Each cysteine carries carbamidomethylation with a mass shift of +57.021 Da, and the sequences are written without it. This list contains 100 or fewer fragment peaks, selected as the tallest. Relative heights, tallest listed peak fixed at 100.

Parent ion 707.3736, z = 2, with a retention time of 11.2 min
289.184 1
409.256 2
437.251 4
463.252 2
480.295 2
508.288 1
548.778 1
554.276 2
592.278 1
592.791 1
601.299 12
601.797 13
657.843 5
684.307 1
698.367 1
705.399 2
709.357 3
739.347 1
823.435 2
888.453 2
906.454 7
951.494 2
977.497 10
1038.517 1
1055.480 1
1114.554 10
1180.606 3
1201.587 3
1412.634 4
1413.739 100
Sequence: VISHASDLQSSAAK (99%)
Modified residues: none | Elemental formula: C59H100N18O22 | Calculated mass: 1412.7260 Da | Precursor error: +4.7 ppm | Matched intensity: 91% | Bond coverage: 9 of 13 | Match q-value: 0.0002 | Precursor neutral mass: 1412.733 Da | Stretches of unproven order: S6-L8, A12-K14
Fragment assignments: 289.184 y3+, 409.256 a4+, 437.251 b4+, 463.252 y5+, 480.295 a5+, 508.288 b5+, 548.778 y11-H2O++, 554.276 b11-H2O++, 592.791 y12-NH3++, 601.299 y12++, 601.797 y12++ isotope, 657.843 y13++, 698.367 p-H2O++, 823.435 b8+, 888.453 y9-H2O+, 906.454 y9+, 951.494 b9+, 977.497 y10+, 1038.517 b10+, 1114.554 y11+, 1201.587 y12+, 1413.739 p+

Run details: The enzyme used for digestion was trypsin. Spectra from timsTOF Pro.